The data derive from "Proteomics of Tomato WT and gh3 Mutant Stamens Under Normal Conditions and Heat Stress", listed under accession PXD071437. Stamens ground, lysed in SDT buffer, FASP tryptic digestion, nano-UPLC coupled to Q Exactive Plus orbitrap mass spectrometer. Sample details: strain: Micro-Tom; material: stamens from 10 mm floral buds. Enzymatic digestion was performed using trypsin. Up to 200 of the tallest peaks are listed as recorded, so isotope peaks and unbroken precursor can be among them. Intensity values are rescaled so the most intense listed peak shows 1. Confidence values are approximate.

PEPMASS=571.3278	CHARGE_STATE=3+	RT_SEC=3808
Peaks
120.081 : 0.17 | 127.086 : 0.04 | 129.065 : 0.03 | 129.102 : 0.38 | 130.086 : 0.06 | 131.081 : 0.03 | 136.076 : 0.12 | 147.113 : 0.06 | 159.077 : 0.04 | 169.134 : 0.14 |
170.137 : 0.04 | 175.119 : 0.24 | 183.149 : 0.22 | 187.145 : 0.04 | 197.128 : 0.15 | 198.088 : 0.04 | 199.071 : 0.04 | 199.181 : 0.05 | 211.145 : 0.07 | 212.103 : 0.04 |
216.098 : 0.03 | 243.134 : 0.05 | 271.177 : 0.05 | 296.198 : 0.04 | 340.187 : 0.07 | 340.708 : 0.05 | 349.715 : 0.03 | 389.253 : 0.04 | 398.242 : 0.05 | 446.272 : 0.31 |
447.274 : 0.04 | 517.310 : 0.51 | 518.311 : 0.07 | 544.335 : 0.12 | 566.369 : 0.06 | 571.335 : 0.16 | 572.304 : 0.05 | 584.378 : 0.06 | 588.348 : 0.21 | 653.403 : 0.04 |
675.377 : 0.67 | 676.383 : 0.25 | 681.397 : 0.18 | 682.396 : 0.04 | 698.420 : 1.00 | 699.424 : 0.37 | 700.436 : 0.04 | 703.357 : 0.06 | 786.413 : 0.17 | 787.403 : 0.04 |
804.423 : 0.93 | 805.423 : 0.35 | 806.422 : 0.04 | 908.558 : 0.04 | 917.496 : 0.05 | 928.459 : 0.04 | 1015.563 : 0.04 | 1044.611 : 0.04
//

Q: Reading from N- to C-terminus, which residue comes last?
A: R, that is, arginine.

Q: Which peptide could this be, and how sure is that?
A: KIIGATNPLESAAGTIR
P(correct): 99%
Could also be: none

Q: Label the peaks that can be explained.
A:
698.420	b7
804.423	y8
675.377	y7
517.310	y5
699.424	b7 iso1
805.423	y8 iso1
446.272	y4
676.383	y7 iso1
175.119	y1
183.149	int PL-CO
588.348	y6
681.397	b7-NH3
786.413	y8-H2O
169.134	b3-H2O²⁺
518.311	y5 iso1
340.187	int PLE
211.145	int PL
566.369	b6-H2O
584.378	b6
243.134	int LE
271.177	y2-NH3
340.708	b7-H2O²⁺
398.242	b8²⁺
806.422	y8 iso2
447.274	y4 iso1
682.396	b7-NH3 iso1
787.403	y8-NH3
212.103	int NP
908.558	b9
159.077	int SA
389.253	y3
198.088	int TN-H2O
349.715	b7²⁺
131.081	int SA-CO
216.098	int TN
129.065	int GA

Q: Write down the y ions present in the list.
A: y1, y3, y4, y5, y6, y7 and y8.

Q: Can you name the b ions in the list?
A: b6, b7, b8 and b9.

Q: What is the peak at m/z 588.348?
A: The ion at m/z 588.348 is y6, corresponding to the last 6 residues (AAGTIR), charge 1+.